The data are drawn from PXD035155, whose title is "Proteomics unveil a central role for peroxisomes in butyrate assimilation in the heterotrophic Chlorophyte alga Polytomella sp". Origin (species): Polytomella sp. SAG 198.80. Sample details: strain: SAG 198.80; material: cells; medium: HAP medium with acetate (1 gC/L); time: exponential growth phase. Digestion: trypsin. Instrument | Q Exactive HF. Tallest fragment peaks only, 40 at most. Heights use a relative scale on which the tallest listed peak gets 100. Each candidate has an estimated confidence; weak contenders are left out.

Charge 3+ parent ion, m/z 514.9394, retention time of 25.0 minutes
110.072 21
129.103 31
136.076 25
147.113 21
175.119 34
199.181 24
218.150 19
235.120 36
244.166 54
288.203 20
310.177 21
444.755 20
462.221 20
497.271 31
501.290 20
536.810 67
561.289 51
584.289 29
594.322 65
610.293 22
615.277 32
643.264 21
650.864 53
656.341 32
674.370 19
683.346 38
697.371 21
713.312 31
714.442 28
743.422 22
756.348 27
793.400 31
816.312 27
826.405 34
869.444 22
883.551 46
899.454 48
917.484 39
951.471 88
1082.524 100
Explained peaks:
ion	m/z
immonium H	110.07
y1-H2O	129.10
immonium Y	136.08
y1	147.11
a2	199.18
y2	218.15
y4	462.22
y5	561.29
y11++	610.29
internal-PHMGGY	643.26
y6	674.37
b8	869.44
y9	951.47
y10	1082.52
Top hit: ILPHMGGYIVEDAK [confident, 99%]
Theoretical neutral mass: 1541.7912 Da
Error: +3.3 ppm
Cleavages seen: 8 of 13
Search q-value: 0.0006
Observed mass: 1541.796 Da
Residues the ladder does not order: I1-P3, G6-Y8, E11-D12